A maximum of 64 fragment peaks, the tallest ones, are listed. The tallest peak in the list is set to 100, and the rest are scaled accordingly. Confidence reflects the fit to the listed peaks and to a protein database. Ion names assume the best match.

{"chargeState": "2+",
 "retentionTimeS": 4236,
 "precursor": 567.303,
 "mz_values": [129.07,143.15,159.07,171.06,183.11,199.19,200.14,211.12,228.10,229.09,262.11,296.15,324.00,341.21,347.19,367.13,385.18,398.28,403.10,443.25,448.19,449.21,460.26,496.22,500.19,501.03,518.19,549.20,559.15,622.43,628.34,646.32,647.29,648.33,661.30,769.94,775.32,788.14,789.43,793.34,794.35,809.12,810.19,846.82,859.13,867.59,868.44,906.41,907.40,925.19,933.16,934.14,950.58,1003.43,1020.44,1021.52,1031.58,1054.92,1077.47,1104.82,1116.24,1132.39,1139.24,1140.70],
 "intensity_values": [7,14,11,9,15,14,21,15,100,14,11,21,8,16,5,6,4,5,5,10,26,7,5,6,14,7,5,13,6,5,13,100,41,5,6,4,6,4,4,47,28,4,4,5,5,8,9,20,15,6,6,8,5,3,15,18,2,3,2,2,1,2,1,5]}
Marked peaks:
  262.11 y2 +DK
  448.19 y3 +W
  549.20 y4 +T
  646.32 y5 +P
  793.34 y6 +F
  906.41 y7 +I
  1020.44 y8 +N
  228.10 b2 +IN
  341.21 b3 +I
  129.07 y1-H2O
  628.34 y5-H2O
  775.32 y6-H2O
  1003.43 y8-NH3
  211.12 b2-NH3
  200.14 a2
  460.26 a4
  159.07 immonium W
  449.21 y3 isotope
  647.29 y5 isotope
  794.35 y6 isotope
Matches:
* INIFPTWDK	0.99
Molecular formula: C55H80N12O14
Calculated monoisotopic mass: 1132.5917 Da
Backbone bonds with an ion: 7 of 8
Measured neutral mass: 1132.591 Da
Stretches of unproven order: D8-K9

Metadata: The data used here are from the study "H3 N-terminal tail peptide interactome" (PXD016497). The analysed material came from Xenopus laevis. Sample conditions: material: egg extract; extract: biotinylated H3.3 N-terminal tail peptide pull-down, streptavidin beads. Cleaved with trypsin. The instrument was Orbitrap Fusion, and the fragmentation method was HCD. Expect fragment mass errors of up to 0.5 m/z.